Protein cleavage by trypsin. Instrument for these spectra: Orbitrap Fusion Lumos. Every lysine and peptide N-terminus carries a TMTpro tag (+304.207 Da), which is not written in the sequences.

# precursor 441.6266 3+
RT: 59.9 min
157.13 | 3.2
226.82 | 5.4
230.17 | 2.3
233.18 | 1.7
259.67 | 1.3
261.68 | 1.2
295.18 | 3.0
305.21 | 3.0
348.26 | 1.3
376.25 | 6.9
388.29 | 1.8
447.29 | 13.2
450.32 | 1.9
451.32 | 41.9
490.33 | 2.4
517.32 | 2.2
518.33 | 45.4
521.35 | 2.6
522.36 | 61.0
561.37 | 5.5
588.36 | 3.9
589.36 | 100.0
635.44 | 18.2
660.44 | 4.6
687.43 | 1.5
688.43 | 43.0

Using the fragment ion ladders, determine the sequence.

The precursor m/z of 441.6266 at charge 3+ translates to a neutral mass of 1321.858 Da.

y series from the C-terminal end, starting value H2O + H+ (19.018):
y1 451.32: +432.30 = K(+304.21)
y2 522.36: +71.04 = A
y3 635.44: +113.08 = L/I
Step from the final y ion to the whole peptide (MH+): 687.43 = residues not identified by this step

From a start of one proton (1.007), the b ions read from the N-terminal end:
b1 376.25: +375.24 = A with the terminal +304.21
b2 447.29: +71.04 = A
b3 518.33: +71.04 = A
b4 589.36: +71.03 = A
b5 688.43: +99.07 = V
MH+ less water exceeds the last b ion by 616.42, corresponding to residues not identified by this step

This spectrum was matched to AAAAVLAK, which has a computed mass of 1321.858 Da. The mass differences alone cannot distinguish L from I.

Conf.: 0.99
Explained peaks: 451.32 [y1] | 522.36 [y2] | 261.68 [y2(2+)] | 635.44 [y3] | 376.25 [b1] | 447.29 [b2] | 518.33 [b3] | 589.36 [b4] | 688.43 [b5] | 348.26 [a1] | 490.33 [a3] | 561.37 [a4] | 660.44 [a5] | 305.21 [whole tag]